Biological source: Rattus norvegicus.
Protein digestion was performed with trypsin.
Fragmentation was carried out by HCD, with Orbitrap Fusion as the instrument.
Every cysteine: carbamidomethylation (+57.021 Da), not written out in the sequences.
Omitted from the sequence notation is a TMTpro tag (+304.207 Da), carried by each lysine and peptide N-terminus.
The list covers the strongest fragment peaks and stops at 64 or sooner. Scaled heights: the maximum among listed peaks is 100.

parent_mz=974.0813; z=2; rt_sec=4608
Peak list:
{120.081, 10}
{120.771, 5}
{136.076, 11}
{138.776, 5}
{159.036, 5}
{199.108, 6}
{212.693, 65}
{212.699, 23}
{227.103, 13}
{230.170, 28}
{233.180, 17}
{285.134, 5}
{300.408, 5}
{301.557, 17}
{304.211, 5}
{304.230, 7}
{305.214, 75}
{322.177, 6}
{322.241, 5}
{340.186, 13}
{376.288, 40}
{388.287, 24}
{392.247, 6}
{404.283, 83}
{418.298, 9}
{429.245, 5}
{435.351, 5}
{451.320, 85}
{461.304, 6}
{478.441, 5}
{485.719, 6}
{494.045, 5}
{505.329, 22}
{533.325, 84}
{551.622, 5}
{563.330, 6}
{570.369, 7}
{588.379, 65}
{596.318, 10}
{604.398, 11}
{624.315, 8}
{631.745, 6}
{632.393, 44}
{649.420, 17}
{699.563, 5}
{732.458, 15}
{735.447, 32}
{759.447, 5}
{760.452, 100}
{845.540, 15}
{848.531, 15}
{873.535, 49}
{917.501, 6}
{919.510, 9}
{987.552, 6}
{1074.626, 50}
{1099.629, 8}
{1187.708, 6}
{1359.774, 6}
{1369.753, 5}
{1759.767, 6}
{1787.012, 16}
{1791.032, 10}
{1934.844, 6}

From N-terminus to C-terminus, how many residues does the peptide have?
11 residues long.

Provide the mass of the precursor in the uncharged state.
It is 1946.148 Da, since (m/z − 1.00728) × 2 gives that value.

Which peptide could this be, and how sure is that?
#1 VEVQLPELFHK | near certain, 99%

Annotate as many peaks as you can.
[(120.08, "imm F"), (199.11, "internal PE-CO"), (227.10, "internal PE"), (285.13, "internal FH"), (305.21, "whole tag"), (322.18, "internal LPE-H2O"), (340.19, "internal LPE"), (376.29, "a1"), (404.28, "b1"), (451.32, "y1"), (505.33, "a2"), (533.33, "b2"), (570.37, "y2-H2O"), (588.38, "y2"), (604.40, "a3"), (624.32, "internal PELFH"), (632.39, "b3"), (732.46, "a4"), (735.45, "y3"), (760.45, "b4"), (845.54, "a5"), (848.53, "y4"), (873.54, "b5"), (1074.63, "y6"), (1099.63, "b7"), (1187.71, "y7"), (1359.77, "b9")]

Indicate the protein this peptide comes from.
Voltage-gated potassium channel subunit beta-2 (Kcnab2, P62483), residues 225 to 235.

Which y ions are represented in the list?
y1, y2, y3, y4, y6 and y7.

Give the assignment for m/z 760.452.
The peak at m/z 760.452 belongs to b4, i.e. the first 4 residues (VEVQ), charge 1+.

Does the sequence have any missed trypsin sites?
Zero missed sites.